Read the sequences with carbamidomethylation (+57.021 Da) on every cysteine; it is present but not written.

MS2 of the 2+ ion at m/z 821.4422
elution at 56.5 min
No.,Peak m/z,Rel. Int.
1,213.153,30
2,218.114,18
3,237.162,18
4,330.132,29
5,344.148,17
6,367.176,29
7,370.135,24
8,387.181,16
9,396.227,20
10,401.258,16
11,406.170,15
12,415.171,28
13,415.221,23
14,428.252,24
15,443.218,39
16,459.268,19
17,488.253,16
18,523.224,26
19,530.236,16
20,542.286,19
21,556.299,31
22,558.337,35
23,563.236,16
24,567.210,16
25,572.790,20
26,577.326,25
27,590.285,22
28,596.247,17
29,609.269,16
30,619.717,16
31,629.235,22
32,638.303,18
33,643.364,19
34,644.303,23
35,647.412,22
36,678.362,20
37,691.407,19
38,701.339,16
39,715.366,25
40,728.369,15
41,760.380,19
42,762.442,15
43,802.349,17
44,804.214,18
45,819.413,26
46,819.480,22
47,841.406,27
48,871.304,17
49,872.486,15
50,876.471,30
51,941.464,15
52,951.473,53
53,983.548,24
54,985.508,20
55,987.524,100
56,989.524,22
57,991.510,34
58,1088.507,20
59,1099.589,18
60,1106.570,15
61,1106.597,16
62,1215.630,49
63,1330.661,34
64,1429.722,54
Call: IVVDDIDNTVVNLGR - 0.99
PTMs: none
Formula: C70H120N20O25
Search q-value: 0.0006
Ions assigned: [(330.132, "VDD internal"), (344.148, "DDI internal"), (459.268, "y4"), (542.286, "b5"), (558.337, "y5"), (715.366, "y13^2+"), (872.486, "y8"), (987.524, "y9"), (1215.630, "y11"), (1330.661, "y12"), (1429.722, "y13")]

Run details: The biological source of the sample is Arabidopsis thaliana. The sample: extract: IgG bead affinity purification, in-gel tryptic digest. Digestion: trypsin. The experiment used maXis as its mass spectrometer.